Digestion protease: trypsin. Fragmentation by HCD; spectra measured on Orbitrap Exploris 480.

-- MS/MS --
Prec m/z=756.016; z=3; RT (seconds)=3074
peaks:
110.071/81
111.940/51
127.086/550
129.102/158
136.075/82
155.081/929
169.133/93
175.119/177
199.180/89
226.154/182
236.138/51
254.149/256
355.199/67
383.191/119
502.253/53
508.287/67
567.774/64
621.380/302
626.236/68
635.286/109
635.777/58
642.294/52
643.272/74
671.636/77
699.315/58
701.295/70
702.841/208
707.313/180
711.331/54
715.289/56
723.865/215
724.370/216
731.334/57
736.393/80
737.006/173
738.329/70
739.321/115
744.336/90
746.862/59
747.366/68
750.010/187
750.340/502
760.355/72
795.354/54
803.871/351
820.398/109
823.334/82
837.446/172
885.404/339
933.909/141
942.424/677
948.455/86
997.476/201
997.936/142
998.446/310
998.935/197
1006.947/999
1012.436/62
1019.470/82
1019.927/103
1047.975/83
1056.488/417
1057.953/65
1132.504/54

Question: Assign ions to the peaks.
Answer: y1 (175.119) | y4 (508.287) | y6 (736.393) | y7 (837.446) | y8 (997.476) | y9(2+) (567.774) | y11(2+) (702.841) | y12(2+) (760.355) | y13(2+) (803.871) | y14(2+) (885.404) | y15(2+) (942.424) | y16(2+) (1006.947) | y16(3+) (671.636) | y17(2+) (1056.488) | y18(3+) (737.006) | b2 (155.081) | b3 (254.149) | b4 (383.191) | b10 (1132.504) | b11(2+) (635.286) | b14(2+) (823.334) | y13-NH3(2+) (795.354) | y15-NH3(2+) (933.909) | y16-H2O(2+) (997.936) | y17-NH3(2+) (1047.975) | b3-H2O (236.138) | b6-H2O (642.294) | b6-NH3 (643.272) | a2 (127.086) | a3 (226.154) | a4 (355.199) | precursor-H2O(3+) (750.010) | precursor-NH3(3+) (750.340) | Imm-H (110.071) | Imm-Y (136.075) | y16-H2O(2+) iso1 (998.446)

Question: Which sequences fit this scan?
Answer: GPVENYSDRNHC[Carbamidomethyl]TDLGLYR
Confidence: 99%